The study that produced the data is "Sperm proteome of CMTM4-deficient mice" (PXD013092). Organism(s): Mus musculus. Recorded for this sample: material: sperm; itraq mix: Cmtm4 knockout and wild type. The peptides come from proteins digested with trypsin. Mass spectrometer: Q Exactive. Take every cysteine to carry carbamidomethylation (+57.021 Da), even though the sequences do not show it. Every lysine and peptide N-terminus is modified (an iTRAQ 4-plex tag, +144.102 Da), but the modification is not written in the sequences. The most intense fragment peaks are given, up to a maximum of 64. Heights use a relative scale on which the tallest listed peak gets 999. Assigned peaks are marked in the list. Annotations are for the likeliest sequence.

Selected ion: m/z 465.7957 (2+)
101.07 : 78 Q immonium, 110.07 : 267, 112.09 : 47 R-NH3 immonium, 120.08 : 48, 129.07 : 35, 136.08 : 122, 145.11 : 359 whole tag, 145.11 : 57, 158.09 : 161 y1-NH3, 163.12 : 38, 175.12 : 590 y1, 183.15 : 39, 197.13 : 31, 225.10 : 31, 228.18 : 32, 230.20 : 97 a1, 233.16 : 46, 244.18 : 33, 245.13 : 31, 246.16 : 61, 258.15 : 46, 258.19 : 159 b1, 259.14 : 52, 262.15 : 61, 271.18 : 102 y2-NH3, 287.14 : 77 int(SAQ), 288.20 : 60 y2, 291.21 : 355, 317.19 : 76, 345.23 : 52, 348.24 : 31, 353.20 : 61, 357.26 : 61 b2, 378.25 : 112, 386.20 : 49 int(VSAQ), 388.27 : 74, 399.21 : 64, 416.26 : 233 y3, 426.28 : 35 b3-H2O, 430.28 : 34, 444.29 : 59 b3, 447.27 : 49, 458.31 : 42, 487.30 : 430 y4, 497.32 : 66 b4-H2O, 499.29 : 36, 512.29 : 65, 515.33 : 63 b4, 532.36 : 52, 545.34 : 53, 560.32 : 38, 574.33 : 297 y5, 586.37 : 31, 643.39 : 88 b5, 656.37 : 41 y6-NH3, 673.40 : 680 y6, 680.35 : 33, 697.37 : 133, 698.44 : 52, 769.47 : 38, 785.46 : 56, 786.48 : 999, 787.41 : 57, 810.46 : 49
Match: LVSAQIR
Chance of being right: 98%
Modifications: only the fixed ones | Elemental formula: C38[13C]3H75N12[15N]O11 | Precursor mass error: -1.2 ppm | Matched intensity: 51% | Bond coverage: 6 of 6 | Protein: C-1-tetrahydrofolate synthase, cytoplasmic (Mthfd1, Q922D8) | Protein positions: 11-17 | Organism: Mus musculus | Neutral mass: 929.577 Da | Order taken from the database: none